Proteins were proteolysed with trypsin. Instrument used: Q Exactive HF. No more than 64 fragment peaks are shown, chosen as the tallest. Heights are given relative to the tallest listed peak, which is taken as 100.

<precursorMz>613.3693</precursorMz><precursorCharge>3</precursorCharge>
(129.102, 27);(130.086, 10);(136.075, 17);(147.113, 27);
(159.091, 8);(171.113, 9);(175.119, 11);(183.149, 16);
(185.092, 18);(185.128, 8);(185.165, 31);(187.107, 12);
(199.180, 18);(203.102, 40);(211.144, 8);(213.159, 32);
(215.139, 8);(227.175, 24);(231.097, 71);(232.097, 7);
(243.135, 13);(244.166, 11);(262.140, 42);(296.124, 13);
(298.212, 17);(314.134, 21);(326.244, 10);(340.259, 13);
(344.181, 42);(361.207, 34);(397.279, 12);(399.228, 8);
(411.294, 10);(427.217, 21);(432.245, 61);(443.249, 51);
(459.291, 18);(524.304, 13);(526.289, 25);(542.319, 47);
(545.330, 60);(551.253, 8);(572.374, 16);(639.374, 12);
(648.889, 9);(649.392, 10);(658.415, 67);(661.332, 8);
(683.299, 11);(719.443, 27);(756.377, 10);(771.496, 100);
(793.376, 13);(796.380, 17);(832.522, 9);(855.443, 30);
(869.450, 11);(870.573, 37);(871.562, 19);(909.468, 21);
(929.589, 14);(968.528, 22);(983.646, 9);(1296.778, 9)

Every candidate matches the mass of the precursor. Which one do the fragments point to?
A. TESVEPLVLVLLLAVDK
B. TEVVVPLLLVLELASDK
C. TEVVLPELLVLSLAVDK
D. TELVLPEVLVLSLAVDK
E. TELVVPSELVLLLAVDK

Answer: E

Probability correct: 0.99
Assignments: y1-H2O = 129.102, y1-NH3 = 130.086, y1 = 147.113, internal AV = 171.113, internal PS = 185.092, internal LA = 185.128, internal LV-CO = 185.165, internal LL-CO = 199.180, a2 = 203.102, internal LV = 213.159, internal EL-CO = 215.139, internal LL = 227.175, b2 = 231.097, internal EL = 243.135, y2 = 262.140, internal PSE-H2O = 296.124, internal LLA = 298.212, internal PSE = 314.134, internal LVL = 326.244, internal LLL = 340.259, b3 = 344.181, y3 = 361.207, internal LLAV = 397.279, internal LLLA = 411.294, internal PSEL = 427.217, y4 = 432.245, b4 = 443.249, b5-H2O = 524.304, internal PSELV = 526.289, b5 = 542.319, y5 = 545.330, b6 = 639.374, y12++ = 648.889, y12++ isotope = 649.392, y6 = 658.415, y7 = 771.496, b8 = 855.443, y8 = 870.573, b9 = 968.528, y9 = 983.646, y12 = 1296.778
Looks chimeric with: DSTIEHLLPLFLAQLK/3 at m/z 613.35, with y4 = 459.291, y5 = 572.374, b6 = 683.299, y6 = 719.443, b7 = 796.380, y7 = 832.522, b8 = 909.468